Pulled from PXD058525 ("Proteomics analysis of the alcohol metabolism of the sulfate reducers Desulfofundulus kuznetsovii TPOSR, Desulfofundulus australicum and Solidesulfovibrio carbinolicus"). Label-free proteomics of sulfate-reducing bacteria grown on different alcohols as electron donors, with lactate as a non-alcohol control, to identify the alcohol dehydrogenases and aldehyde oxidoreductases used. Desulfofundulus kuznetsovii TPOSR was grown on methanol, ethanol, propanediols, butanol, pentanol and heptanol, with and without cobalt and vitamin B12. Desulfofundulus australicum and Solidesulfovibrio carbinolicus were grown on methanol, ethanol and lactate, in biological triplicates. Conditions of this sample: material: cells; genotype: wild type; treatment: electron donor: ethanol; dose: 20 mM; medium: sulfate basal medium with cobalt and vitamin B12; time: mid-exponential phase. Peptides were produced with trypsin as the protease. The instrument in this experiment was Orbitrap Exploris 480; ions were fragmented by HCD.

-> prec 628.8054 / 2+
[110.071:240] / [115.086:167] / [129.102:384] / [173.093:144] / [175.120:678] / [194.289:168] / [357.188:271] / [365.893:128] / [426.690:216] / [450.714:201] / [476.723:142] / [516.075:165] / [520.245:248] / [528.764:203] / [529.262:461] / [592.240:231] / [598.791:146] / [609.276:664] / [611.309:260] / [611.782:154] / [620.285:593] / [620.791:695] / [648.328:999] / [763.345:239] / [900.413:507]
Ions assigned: 110.071: imm. H, 173.093: a2, 175.120: y1, 357.188: b3, 426.690: b7(2+), 450.714: y7(2+), 520.245: y8-NH3(2+), 528.764: y8(2+), 592.240: b5-NH3, 609.276: b5, 620.285: precursor-NH3(2+), 620.791: precursor-NH3(2+)+i, 648.328: y5, 763.345: y6, 900.413: y7
Match: AERHDGWVMR, confident
Molecular formula: C53H81N19O15S
Error: +6.5 ppm
Cleavages seen: 6 of 9
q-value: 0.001
Protein match: Glycosyltransferase 2-like domain-containing protein (C3Y92_19480, A0A4V0YRC3)
Order taken from the database: A1-E2, G6-W7, V8-M9